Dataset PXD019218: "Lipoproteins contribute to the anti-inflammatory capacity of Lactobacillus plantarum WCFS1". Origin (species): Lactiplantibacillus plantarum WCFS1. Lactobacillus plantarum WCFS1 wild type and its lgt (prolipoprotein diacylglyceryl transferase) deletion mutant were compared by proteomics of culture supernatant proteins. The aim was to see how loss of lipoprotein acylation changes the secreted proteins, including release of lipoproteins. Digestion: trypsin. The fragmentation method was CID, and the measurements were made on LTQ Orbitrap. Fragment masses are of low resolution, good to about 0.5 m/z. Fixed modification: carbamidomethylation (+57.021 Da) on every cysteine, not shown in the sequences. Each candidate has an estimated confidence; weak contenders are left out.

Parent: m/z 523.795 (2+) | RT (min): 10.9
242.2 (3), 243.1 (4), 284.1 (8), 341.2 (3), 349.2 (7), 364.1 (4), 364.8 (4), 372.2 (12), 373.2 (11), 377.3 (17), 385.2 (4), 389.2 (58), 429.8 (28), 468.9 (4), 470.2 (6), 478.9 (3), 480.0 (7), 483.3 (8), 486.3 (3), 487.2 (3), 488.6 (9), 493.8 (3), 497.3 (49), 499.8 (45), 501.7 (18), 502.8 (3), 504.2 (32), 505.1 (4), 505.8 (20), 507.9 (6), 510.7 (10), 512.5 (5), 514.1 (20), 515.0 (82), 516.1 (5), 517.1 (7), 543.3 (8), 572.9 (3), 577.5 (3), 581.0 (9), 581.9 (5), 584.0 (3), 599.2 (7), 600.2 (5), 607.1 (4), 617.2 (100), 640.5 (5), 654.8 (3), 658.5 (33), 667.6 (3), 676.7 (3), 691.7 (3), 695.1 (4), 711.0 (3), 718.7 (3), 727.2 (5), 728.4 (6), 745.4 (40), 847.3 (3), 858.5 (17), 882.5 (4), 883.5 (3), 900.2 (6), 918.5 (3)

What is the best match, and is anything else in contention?
STIKIDNGAK
Estimated confidence: 99%
Other candidates: n/a

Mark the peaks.
mz,ion
617.2,y6+
515.0,parent-H2O++
389.2,y4+
745.4,y7+
658.5,b6+
504.2,y5+
429.8,y8++
858.5,y8+
372.2,y4-NH3+
543.3,b5+
284.1,b3-H2O+
599.2,y6-H2O+
728.4,y7-NH3+
505.1,y5+ isotope
882.5,b9-H2O+

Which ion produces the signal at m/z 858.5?
m/z: 858.5 | Ion: y8+ | Description: the last 8 residues (IKIDNGAK), charge 1+